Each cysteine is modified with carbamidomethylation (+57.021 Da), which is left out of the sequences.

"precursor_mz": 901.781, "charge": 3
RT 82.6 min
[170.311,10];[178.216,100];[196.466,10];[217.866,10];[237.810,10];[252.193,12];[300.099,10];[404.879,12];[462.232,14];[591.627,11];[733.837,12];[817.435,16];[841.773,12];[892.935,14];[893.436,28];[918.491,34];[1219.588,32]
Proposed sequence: YPALTK(+114.04)PENQDIDWTLLEGETR
ID confidence: 60%
Neutral mass: 2702.321 Da
Peak assignments:
[170.311,10] (unassigned);[178.216,100] (unassigned);[196.466,10] (unassigned);[217.866,10] (unassigned);[237.810,10] (unassigned);[252.193,12] (unassigned);[300.099,10] (unassigned);[404.879,12] (unassigned);[462.232,14] (y4);[591.627,11] (unassigned);[733.837,12] (unassigned);[817.435,16] (y7);[841.773,12] (unassigned);[892.935,14] (unassigned);[893.436,28] (b14^2+);[918.491,34] (y8);[1219.588,32] (y10)

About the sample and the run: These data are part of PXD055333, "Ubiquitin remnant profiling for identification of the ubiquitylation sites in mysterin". The sample derives from Homo sapiens. The proteins had been digested by trypsin. Fragmentation by HCD; spectra measured on Orbitrap Fusion Lumos.